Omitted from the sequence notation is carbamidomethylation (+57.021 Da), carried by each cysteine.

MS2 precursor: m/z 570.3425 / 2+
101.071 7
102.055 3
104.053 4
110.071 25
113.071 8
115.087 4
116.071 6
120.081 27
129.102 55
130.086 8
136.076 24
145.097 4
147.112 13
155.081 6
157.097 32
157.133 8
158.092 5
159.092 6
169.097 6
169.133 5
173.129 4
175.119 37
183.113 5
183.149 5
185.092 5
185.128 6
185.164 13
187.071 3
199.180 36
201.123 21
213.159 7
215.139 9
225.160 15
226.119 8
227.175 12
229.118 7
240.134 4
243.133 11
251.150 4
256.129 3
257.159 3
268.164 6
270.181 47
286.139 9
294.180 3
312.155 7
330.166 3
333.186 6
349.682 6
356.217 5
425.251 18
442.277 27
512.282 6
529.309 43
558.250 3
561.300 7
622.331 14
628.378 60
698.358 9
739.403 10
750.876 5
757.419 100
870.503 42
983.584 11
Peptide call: GVLIEVSPAVR [0.99]
Elemental formula: C51H90N14O15; Error: -0.5 ppm; Bond coverage: 7 of 10; Protein match: Nucleolar essential protein 1 (NCU02428, V5IKE3); Location: 132-142; Species: Neurospora crassa; Precursor neutral mass: 1138.670 Da; Stretches of unproven order: G1-V2, P8-V10
Assignments:
175.119  y1
442.277  y4
529.309  y5
628.378  y6
757.419  y7
870.503  y8
983.584  y9
157.097  b2
270.181  b3
158.092  y1-NH3
257.159  y2-NH3
425.251  y4-NH3
512.282  y5-NH3
739.403  y7-H2O
129.102  a2
169.097  internal PA
185.092  internal SP
185.164  internal VL-CO
199.180  internal LI-CO
201.123  internal EV-CO
213.159  internal VL
215.139  internal IE-CO
227.175  internal LI
229.118  internal EV
243.133  internal IE
256.129  internal SPA
268.164  internal PAV
356.217  internal LIE
102.055  imm(E)

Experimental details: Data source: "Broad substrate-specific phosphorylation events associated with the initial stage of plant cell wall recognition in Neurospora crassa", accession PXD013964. Sample species: Neurospora crassa. Conditions of this sample: strain: FGSC 2489; genotype: wild type; medium: Vogel's salts, pre-grown on 2% sucrose; treatment: glucomannodextrins; dose: 2 mM; time: 2 minute. The enzyme used for digestion was trypsin. The peptides were measured on Q Exactive.